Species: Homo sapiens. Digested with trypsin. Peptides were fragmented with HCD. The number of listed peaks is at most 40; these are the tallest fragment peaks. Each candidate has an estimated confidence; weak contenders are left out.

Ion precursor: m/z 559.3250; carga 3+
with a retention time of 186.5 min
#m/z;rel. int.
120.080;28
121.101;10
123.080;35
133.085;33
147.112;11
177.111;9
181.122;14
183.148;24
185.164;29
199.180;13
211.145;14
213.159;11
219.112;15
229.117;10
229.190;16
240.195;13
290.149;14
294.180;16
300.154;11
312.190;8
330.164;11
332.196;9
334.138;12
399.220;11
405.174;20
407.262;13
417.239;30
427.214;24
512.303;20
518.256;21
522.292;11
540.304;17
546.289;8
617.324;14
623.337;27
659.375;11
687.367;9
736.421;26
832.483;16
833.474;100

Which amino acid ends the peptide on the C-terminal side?
Lysine, written K.

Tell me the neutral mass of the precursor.
The expression (m/z − 1.00728) × 3 evaluates to 1674.953 Da.

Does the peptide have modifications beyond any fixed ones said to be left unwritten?
Yep: deamidation on N12.

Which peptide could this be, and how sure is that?
- LVLDAFALPLTN[+0.9840]LFK [firm, 99%]

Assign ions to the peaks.
* 120.080 = immonium F
* 147.112 = y1
* 183.148 = internal-LP-CO
* 185.164 = a2
* 211.145 = internal-LP
* 213.159 = b2
* 219.112 = internal-AF
* 229.117 = internal-LD
* 290.149 = internal-AFA
* 294.180 = y2
* 300.154 = internal-LDA
* 312.190 = internal-PLT
* 330.164 = internal-LTN[+0.9840]
* 332.196 = internal-FAL
* 334.138 = internal-DAF
* 399.220 = internal-VLDA
* 405.174 = internal-DAFA
* 407.262 = y3
* 417.239 = y7 2+
* 427.214 = internal-PLTN[+0.9840]
* 512.303 = b5
* 522.292 = y4
* 540.304 = internal-PLTN[+0.9840]L
* 623.337 = y5
* 659.375 = b6
* 687.367 = internal-PLTN[+0.9840]LF
* 736.421 = y6
* 833.474 = y7

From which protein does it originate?
Exportin-2 (CSE1L, P55060), residues 175 to 189.

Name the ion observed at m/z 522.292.
At m/z 522.292: y4, corresponding to the last 4 residues (NLFK), charge 1+.